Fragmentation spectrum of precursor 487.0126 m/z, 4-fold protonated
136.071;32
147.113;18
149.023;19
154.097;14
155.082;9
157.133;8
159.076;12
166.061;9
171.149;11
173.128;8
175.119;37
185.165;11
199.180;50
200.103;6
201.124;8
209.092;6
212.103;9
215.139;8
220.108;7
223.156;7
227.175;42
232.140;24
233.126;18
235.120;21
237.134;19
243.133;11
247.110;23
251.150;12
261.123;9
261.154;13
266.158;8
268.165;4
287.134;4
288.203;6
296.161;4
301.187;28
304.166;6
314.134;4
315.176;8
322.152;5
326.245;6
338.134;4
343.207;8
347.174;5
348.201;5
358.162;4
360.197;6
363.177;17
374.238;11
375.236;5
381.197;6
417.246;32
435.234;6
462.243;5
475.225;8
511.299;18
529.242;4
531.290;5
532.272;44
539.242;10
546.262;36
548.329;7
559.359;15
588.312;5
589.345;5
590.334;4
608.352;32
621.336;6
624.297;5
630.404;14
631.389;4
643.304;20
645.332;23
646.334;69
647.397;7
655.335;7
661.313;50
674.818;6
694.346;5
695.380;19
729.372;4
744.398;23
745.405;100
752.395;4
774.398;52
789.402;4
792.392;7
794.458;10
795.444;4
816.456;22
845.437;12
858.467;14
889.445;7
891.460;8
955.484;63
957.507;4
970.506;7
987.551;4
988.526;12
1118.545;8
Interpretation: VHKPNVSEPYVSPHLNK
Probability: 99%
Next best: nothing close
Theoretical neutral mass: 1944.0217 Da | Bonds covered: 11 of 16 | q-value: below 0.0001 | Source protein: long-chain-fatty-acid--CoA ligase (A0A3Q0KV18) | Position in protein: 18-34 | Taxon: Schistosoma mansoni | Order not fixed by the main ion series: K3-E8
Interpreted peaks:
m/z 147.11: y1
m/z 237.13: b2
m/z 261.15: y2
m/z 296.16: y5-NH3 2+
m/z 348.20: y6 2+
m/z 374.24: y3
m/z 462.24: y16 4+
m/z 511.30: y4
m/z 608.35: y5
m/z 695.38: y6
m/z 745.41: b7-NH3
m/z 794.46: y7
m/z 891.46: b8
m/z 957.51: y8
m/z 970.51: b9-H2O
m/z 988.53: b9
Apparently also in the isolation window: LLVVAQDGR, charge 2, m/z 485.79; its peaks: y1 175.12, b2 227.18, y2 232.14, b3 326.25, y4 475.23, y5 546.26, y6 645.33, y7 744.40

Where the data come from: Organism of origin: Schistosoma mansoni. Recorded for this sample: material: male posterior third (back end); time: adult, 45 days after mouse infection; sex: male. Digestion was done with trypsin.